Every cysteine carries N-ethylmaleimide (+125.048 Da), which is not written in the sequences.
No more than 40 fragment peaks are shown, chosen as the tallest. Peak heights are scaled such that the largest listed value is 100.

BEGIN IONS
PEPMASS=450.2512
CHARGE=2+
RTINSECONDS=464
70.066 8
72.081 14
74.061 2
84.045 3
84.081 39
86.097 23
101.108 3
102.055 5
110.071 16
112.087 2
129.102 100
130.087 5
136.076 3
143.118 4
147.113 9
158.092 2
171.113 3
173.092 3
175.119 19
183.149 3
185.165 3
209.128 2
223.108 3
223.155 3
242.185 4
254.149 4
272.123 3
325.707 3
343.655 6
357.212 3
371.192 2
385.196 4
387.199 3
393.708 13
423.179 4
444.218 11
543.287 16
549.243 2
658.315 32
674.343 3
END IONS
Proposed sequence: IKDVGPDR
ID confidence: firm
PTMs: none
Chemical formula: C38H66N12O13
Theoretical neutral mass: 898.4872 Da
Share of listed intensity explained: 52%
Protein: ATP synthase subunit s, mitochondrial (Dmac2l, Q5XIM4)
Taxon: Rattus norvegicus
Peak assignments:
Imm-P	70.07
Imm-V	72.08
Imm-K-NH3	84.08
Imm-L/I	86.10
Imm-K	101.11
Imm-R-NH3	112.09
y1-NH3	158.09
y1	175.12
b2	242.19
VGP internal	254.15
DVG internal	272.12
b3	357.21
y7-NH3++	385.20
y3	387.20
y7++	393.71
y4	444.22
y5	543.29
y6	658.32

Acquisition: Biological source: Rattus norvegicus. Sample details: material: cardiac mitochondria; treatment: ex vivo ischemia-reperfusion; medium: hyperglycemic Krebs-Henseleit buffer. Proteins were proteolysed with trypsin. The spectra were recorded on Q Exactive HF.